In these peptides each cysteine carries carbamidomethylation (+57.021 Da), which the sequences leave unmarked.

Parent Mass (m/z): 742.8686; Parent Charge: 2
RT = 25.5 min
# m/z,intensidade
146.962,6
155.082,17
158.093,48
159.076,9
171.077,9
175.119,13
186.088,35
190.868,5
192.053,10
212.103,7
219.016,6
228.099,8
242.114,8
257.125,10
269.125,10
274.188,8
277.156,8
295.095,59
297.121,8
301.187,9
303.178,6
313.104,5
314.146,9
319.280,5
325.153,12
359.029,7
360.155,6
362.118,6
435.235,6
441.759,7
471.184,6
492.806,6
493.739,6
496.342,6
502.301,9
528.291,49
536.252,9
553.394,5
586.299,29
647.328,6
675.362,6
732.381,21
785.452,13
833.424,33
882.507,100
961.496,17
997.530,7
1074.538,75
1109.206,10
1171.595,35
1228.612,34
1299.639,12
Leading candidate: GAQGPP(ox)GATGFPGAAGR, 0.90
Mods: oxidation on P6; Molecular formula: C63H97N21O21; Monoisotopic mass: 1483.7168 Da; Explained intensity: 56%; Cleavages seen: 10 of 16; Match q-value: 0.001; Source protein: Collagen alpha-1(II) chain (Col2a1, P28481); Position in protein: 888-904
Fragment matches:
1074.538 → y_12
528.291 → y_6
158.093 → y_1-NH3
1171.595 → y_13
186.088 → internal QG
1228.612 → y_14
833.424 → y_9
586.299 → y_13 2+
732.381 → y_8
155.082 → internal GP
961.496 → y_11
175.119 → y_1
325.153 → internal GPP(ox)G
257.125 → b_3
171.077 → internal P(ox)G
314.146 → b_4
159.076 → internal TG
297.121 → b_4-NH3
242.114 → internal P(ox)GA
303.178 → y_3
675.362 → y_7

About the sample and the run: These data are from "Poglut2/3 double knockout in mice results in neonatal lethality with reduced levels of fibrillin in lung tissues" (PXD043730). organism=Mus musculus. The peptides come from proteins digested with trypsin. Measured on Q Exactive (HCD).